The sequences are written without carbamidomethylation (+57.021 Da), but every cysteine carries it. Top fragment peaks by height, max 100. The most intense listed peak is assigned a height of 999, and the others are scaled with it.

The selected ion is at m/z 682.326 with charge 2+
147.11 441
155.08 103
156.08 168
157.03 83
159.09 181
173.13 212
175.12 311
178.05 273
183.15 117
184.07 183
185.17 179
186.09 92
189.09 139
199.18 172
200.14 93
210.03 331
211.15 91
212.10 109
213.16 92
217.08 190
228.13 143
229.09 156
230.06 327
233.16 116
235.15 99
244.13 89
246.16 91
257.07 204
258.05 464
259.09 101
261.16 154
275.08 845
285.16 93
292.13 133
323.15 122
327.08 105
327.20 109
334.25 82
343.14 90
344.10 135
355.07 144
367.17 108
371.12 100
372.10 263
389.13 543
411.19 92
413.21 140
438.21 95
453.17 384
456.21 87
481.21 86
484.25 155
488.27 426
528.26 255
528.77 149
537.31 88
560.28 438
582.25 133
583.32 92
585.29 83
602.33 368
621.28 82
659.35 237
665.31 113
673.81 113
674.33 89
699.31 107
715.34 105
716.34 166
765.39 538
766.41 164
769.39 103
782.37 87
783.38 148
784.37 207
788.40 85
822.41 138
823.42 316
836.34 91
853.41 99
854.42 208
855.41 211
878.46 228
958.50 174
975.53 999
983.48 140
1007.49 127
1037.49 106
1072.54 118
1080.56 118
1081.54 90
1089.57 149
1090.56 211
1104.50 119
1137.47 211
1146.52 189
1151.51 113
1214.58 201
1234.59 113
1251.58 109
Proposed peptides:
1. CNNPLYNNNIK, secure, 98%
PTMs: only the fixed ones; Chemical formula: C57H90N18O19S; Share of listed intensity explained: 34%; Cleavages seen: 7 of 10; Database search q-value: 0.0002; Observed mass: 1362.637 Da; Stretches of unproven order: C1-N2, N8-I10
Matched peaks:
147.11,y1
257.07,b2-H2O
258.05,b2-NH3
275.08,b2
343.14,NNN internal
371.12,b3-H2O
372.10,b3-NH3
389.13,b3
488.27,y4
585.29,y5-NH3
602.33,y5
673.81,precursor-NH3 2+
716.34,PLYNNN internal
765.39,y6
878.46,y7
958.50,y8-NH3
975.53,y8
1072.54,y9-NH3
1089.57,y9

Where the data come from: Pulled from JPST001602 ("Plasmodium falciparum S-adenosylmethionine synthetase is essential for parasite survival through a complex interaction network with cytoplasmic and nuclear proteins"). Recorded for this sample: organism: Plasmodium falciparum; strain: NF54; extract: streptavidin pull-down of biotinylated proteins; method: nanoLC-MS/MS Orbitrap Exploris 480 DDA positive mode. Protein digestion was performed with trypsin. Ion dissociation was performed by HCD.